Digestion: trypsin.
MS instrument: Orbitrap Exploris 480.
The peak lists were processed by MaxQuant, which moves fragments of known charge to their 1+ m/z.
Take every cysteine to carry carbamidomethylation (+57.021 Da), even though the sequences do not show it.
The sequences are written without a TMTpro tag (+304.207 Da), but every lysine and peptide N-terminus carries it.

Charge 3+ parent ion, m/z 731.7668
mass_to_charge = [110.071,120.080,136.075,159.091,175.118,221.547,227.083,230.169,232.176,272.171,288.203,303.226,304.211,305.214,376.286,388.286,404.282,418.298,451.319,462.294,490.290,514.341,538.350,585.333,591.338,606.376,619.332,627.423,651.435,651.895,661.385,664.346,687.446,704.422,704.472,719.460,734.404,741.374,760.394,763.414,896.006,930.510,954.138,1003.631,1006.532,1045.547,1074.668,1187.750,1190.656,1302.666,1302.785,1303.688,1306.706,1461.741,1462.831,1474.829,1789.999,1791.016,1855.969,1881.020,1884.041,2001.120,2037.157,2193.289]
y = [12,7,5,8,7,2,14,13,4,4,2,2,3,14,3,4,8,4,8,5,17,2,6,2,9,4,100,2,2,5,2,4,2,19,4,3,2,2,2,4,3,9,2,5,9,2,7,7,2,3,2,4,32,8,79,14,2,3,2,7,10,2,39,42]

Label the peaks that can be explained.
y1 175.12; y2 272.17; y3 704.47; y5 1003.63; y6 1074.67; y7 1187.75; y8 1302.79; y8(2+) 651.90; y10 1474.83; y13 1790.00; b1 404.28; b3 606.38; b4 719.46; b7 1006.53; b9 1190.66; y3-17 687.45; a1 376.29; parent 2193.29; imm(W) 159.09; intact tag 305.21; y13 M+1 1791.02

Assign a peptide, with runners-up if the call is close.
1. VTTIGDDIAWIKPR [very high, 99%]